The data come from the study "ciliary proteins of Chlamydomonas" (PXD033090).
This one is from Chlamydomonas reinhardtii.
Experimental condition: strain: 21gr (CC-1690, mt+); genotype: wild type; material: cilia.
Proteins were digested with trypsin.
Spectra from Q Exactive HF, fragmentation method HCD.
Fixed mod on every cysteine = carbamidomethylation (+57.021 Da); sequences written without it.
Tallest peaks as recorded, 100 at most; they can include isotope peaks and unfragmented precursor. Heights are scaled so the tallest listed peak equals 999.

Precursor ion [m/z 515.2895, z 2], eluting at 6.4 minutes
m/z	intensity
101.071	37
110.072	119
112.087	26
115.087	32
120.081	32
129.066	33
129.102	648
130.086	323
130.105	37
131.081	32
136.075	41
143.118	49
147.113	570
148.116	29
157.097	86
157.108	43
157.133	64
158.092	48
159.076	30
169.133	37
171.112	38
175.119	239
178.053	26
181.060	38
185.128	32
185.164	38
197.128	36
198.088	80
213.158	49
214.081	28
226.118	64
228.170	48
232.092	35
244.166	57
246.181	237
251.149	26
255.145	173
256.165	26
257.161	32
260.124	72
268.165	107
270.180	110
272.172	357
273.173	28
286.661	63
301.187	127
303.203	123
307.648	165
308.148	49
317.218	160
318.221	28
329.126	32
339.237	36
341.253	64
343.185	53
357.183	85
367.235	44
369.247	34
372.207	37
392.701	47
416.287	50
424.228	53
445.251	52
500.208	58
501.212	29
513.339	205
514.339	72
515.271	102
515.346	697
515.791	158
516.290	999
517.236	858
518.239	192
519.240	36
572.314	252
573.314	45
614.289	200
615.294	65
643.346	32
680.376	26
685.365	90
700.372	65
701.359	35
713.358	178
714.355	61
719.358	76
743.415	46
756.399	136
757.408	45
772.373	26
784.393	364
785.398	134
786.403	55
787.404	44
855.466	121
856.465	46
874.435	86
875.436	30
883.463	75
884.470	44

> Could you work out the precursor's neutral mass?
1028.564 Da, found by subtracting 1.00728 from the m/z and multiplying the difference by 2.

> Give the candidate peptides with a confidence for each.
* RSTGDPVAVK, probability 99%

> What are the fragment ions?
517.236 = b5 | 129.102 = y1-H2O | 147.113 = y1 | 784.393 = b8 | 130.086 = y1-NH3 | 246.181 = y2 | 513.339 = y5 | 614.289 = b6 | 518.239 = b5 M+1 | 713.358 = b7 | 307.648 = b6²⁺ | 317.218 = y3 | 756.399 = a8 | 785.398 = b8 M+1 | 855.466 = a9 | 270.180 = int VAV | 268.165 = int PVA | 685.365 = a7 | 357.183 = b7²⁺ | 883.463 = b9 | 514.339 = y5 M+1 | 615.294 = b6 M+1 | 714.355 = b7 M+1 | 500.208 = b5-NH3 | 786.403 = b8 M+2 | 416.287 = y4 | 143.118 = int VA-CO | 308.148 = b6²⁺ M+1 | 228.170 = y2-H2O | 392.701 = b8²⁺ | 856.465 = a9 M+1 | 757.408 = a8 M+1 | 884.470 = b9 M+1 | 367.235 = int PVAV | 171.112 = int VA | 130.105 = y1-H2O M+1 | 169.133 = int PV-CO | 197.128 = int PV | 519.240 = b5 M+2 | 131.081 = int TG-CO | 159.076 = int TG | 501.212 = b5-NH3 M+1 | 148.116 = y1 M+1 | 318.221 = y3 M+1 | 112.087 = imm(R-NH3)
Looks chimeric with: GVSSGAPATAGR, 2+, precursor 515.77. Ions: 157.097 = b2 | 175.119 = y1 | 572.314 = y6 | 700.372 = y8 | 787.404 = y9 | 874.435 = y10